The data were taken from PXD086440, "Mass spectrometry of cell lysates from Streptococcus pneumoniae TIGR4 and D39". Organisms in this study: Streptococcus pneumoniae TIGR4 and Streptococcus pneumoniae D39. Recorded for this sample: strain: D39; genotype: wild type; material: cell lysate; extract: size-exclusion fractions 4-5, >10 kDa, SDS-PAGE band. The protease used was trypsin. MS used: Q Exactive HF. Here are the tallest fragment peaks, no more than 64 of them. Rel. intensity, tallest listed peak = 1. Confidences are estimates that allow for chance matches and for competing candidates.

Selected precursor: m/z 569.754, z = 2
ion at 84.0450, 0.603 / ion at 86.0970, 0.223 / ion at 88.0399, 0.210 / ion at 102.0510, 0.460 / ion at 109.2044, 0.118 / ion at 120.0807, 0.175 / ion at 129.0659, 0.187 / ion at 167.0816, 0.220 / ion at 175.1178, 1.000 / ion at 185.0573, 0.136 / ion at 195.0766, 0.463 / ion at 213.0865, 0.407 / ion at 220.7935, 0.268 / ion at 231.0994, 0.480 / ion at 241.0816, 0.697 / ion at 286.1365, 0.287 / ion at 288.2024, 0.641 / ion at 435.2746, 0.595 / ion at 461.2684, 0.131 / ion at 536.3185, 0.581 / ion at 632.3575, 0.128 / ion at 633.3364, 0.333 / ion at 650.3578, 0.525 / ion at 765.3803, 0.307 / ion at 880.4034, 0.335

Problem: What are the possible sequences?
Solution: EEDDNTFLR
Confidence in the match: very strong

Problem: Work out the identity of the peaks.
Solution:
| m/z | ion |
|---|---|
| 175.12 | y1 |
| 288.20 | y2 |
| 435.27 | y3 |
| 536.32 | y4 |
| 650.36 | y5 |
| 765.38 | y6 |
| 880.40 | y7 |
| 632.36 | y5-H2O |
| 633.34 | y5-NH3 |
| 241.08 | b2-H2O |
| 231.10 | a2 |
| 84.05 | E-H2O immonium |
| 86.10 | L/I immonium |
| 88.04 | D immonium |
| 120.08 | F immonium |

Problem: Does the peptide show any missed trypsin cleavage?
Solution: No missed sites.

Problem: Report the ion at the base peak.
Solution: The ion y1 gives the peak at m/z 175.1178; it corresponds to the last residue (R), charge 1+.

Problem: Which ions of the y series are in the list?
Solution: y1, y2, y3, y4, y5, y6 and y7.

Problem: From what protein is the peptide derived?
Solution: ABC transporter, ATP-binding protein (SPD_2057, A0A0H2ZME2, Streptococcus pneumoniae), residues 411 to 419.